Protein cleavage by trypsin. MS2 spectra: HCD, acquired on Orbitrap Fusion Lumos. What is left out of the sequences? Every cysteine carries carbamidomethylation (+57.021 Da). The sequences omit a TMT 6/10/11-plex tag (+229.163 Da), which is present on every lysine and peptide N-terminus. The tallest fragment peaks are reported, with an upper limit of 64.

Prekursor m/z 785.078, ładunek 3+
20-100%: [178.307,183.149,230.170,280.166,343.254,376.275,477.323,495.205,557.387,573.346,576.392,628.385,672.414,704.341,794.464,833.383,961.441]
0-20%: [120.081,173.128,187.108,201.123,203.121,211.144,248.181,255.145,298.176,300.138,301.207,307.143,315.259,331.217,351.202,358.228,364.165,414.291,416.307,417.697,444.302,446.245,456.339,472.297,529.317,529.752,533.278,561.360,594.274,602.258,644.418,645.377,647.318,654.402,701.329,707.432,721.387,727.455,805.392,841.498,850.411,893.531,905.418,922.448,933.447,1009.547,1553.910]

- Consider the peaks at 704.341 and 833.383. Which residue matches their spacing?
  The two peaks differ by 129.042; this matches glutamate (E), residue mass 129.043.

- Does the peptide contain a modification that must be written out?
  None to report.

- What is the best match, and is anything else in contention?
  TDSNGEQPLSAMVSMVTK, 0.99

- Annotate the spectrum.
  376.275 (y1); 477.323 (y2); 576.392 (y3); 707.432 (y4); 794.464 (y5); 893.531 (y6); 331.217 (b1); 446.245 (b2); 533.278 (b3); 647.318 (b4); 704.341 (b5); 833.383 (b6); 961.441 (b7); 805.392 (a6); 933.447 (a7); 280.166 (int PLS-H2O); 298.176 (int PLS); 230.170 (tag ion)

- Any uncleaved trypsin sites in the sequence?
  Zero missed sites.

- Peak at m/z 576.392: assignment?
  What appears at m/z 576.392 is y3, namely the last 3 residues (VTK), charge 1+.

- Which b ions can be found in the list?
  b1, b2, b3, b4, b5, b6 and b7.

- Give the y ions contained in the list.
  y1, y2, y3, y4, y5 and y6.